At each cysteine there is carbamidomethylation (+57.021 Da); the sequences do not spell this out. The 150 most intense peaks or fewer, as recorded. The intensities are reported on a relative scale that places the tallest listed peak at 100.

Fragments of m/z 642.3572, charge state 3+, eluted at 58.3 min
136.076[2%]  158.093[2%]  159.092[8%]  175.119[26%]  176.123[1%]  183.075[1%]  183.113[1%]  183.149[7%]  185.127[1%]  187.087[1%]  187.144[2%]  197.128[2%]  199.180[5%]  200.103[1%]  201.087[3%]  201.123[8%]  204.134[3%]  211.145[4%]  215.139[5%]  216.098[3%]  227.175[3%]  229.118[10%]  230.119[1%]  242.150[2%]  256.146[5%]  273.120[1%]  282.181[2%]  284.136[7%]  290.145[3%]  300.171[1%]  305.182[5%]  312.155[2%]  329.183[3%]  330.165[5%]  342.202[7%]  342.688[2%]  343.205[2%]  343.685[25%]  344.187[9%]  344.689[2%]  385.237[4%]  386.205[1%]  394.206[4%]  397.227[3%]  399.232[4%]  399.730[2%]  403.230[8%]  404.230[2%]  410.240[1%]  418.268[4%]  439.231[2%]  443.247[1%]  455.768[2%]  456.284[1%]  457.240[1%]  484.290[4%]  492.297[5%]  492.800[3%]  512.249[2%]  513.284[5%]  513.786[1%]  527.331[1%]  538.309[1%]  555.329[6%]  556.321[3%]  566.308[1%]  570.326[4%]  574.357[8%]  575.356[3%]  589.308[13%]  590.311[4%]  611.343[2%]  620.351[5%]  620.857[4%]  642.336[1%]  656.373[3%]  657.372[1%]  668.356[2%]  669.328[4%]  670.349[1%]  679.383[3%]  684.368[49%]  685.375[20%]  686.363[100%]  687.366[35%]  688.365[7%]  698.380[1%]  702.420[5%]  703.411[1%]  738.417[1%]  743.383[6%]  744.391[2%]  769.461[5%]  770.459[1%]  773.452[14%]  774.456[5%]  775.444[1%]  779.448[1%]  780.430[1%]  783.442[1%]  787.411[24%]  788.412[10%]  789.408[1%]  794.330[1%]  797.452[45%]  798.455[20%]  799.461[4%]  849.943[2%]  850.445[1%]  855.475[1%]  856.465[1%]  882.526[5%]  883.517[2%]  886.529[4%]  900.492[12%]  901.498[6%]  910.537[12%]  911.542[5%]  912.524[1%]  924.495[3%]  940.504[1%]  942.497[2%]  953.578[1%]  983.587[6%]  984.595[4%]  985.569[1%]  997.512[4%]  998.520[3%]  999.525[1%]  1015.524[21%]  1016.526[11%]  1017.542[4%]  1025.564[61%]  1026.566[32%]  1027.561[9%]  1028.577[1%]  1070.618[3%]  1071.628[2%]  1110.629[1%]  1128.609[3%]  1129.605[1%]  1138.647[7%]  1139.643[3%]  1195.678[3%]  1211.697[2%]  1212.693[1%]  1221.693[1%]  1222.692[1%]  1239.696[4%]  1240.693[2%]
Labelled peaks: 175.119 [y1 +R]; 290.145 [y2 +D]; 403.230 [y3 +L]; 589.308 [y4 +W]; 686.363 [y5 +P]; 343.685 [y5(2+)]; 787.411 [y6 +T]; 394.206 [y6(2+)]; 900.492 [y7 +L]; 1015.524 [y8 +D]; 1128.609 [y9 +L]; 484.290 [b4]; 555.329 [b5 +A]; 684.368 [b6 +E]; 342.688 [b6(2+)]; 797.452 [b7 +L]; 399.232 [b7(2+)]; 910.537 [b8 +L]; 455.768 [b8(2+)]; 1025.564 [b9 +D]; 513.284 [b9(2+)]; 1138.647 [b10 +L]; 1239.696 [b11 +T]; 620.351 [b11(2+)]; 158.093 [y1-NH3]; 273.120 [y2-NH3]; 386.205 [y3-NH3]; 668.356 [y5-H2O]; 997.512 [y8-H2O]; 779.448 [b7-H2O]; 780.430 [b7-NH3]; 1221.693 [b11-H2O]; 611.343 [b11-H2O(2+)]; 527.331 [a5]; 656.373 [a6]; 769.461 [a7]; 1211.697 [a11]; 183.075 [internal-AE-H2O]; 187.144 [internal-LT-CO]; 197.128 [internal-LT-H2O]; 199.180 [internal-LL-CO]; 201.087 [internal-AE]; 201.123 [internal-EV-CO]; 215.139 [internal-LT]; 227.175 [internal-LL]; 229.118 [internal-EV]; 300.171 [internal-WL]; 312.155 [internal-DLT-H2O]; 330.165 [internal-DLT]; 342.202 [internal-LLD]; 443.247 [internal-LDLT]; 512.249 [internal-PWLD]; 159.092 [imm(W)]; 176.123 [y1 M+1]; 230.119 [internal-EV M+1]; 343.205 [internal-LLD M+1]; 344.187 [y5(2+) M+1]; 344.689 [y5(2+) M+2]; 399.730 [b7(2+) M+1]; 404.230 [y3 M+1]; 513.786 [b9(2+) M+1]; 590.311 [y4 M+1]; 620.857 [b11(2+) M+1]; 657.372 [a6 M+1]; 685.375 [b6 M+1]; 687.366 [y5 M+1]; 688.365 [y5 M+2]; 770.459 [a7 M+1]; 788.412 [y6 M+1]; 798.455 [b7 M+1]; 799.461 [b7 M+2]; 901.498 [y7 M+1]; 911.542 [b8 M+1]; 998.520 [y8-H2O M+1]; 999.525 [y8-H2O M+2]; 1016.526 [y8 M+1]; 1026.566 [b9 M+1]; 1027.561 [b9 M+2]; 1129.605 [y9 M+1]; 1139.643 [b10 M+1]; 1212.693 [a11 M+1]; 1222.692 [b11-H2O M+1]; 1240.693 [b11 M+1]
Possible sequences:
* VREVAELLDLTPWLDR	almost certain, 99%
Theoretical neutral mass: 1924.0418 Da; Precursor error: +4.1 ppm; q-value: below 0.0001; Protein match: Sugar transport protein (ABC superfamily, atp_bind) (N-terminal) putative phenotypic repressor of mal operon (C-terminal) (FRAAL3762, Q0RJA7); Residues: 115-130; Measured neutral mass: 1924.050 Da; Order not fixed by the main ion series: V1-V4
Apparently also in the isolation window: AGISQIVWSPIAQGVLTGK/3 at m/z 642.37, with 204.134 [y2]; 242.150 [b3]; 305.182 [y3]; 329.183 [b4]; 418.268 [y4]; 457.240 [b5]; 570.326 [b6]; 574.357 [y6]; 702.420 [y7]; 773.452 [y8]; 855.475 [b8]; 983.587 [y10]; 1070.618 [y11]

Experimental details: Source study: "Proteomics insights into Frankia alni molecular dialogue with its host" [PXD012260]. Derived from Frankia alni ACN14a. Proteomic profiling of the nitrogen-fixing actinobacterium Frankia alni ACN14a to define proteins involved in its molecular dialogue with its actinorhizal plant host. Conditions of this sample: strain: ACN14a. The peptides come from proteins digested with trypsin. Acquisition was done on Q Exactive.